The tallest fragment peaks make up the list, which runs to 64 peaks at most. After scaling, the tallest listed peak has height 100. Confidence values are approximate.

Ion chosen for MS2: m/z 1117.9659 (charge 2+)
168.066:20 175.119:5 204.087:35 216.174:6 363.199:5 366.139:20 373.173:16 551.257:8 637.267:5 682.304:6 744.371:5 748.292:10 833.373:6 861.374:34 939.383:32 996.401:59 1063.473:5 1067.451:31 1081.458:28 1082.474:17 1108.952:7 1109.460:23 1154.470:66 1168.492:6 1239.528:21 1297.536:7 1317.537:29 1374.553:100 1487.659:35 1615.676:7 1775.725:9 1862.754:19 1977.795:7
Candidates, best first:
1. KEDSC[Carbamidomethyl]QLGYSAGPC[Carbamidomethyl]MGMTSR, secure, 99%
Modified residues: carbamidomethylation on C5 and carbamidomethylation on C14 | Precursor error: -2.3 ppm | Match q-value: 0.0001 | Protein: Protein AMBP (AMBP, P02760) | Location: 227-246 | Species: Homo sapiens
Peak identities: y13 = 1374.553 | y11 = 1154.470 | y9 = 996.401 | y14 = 1487.659 | b7 = 861.374 | y8 = 939.383 | y10 = 1067.451 | y12 = 1317.537 | b9 = 1081.458 | p-NH3^2 = 1109.460 | b11 = 1239.528 | y17 = 1862.754 | b3 = 373.173 | b6 = 748.292 | y16 = 1775.725 | y5 = 551.257 | y15 = 1615.676 | y18 = 1977.795 | p-H2O^2 = 1108.952 | b10 = 1168.492 | y6 = 682.304 | y3 = 363.199 | y1 = 175.119

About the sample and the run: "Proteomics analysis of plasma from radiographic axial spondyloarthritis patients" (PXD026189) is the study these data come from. The biological material was derived from Homo sapiens. Plasma depleted of six abundant proteins (Hu6 affinity cartridge), short SDS-PAGE migration, single band excised, trypsin digestion, label-free LC-MS/MS on Q Exactive HF. Experimental condition: material: depleted plasma; treatment: adalimumab; clinical group: axial spondyloarthritis, responder. Proteins were subjected to digestion with trypsin. The measurements were made on Q Exactive HF.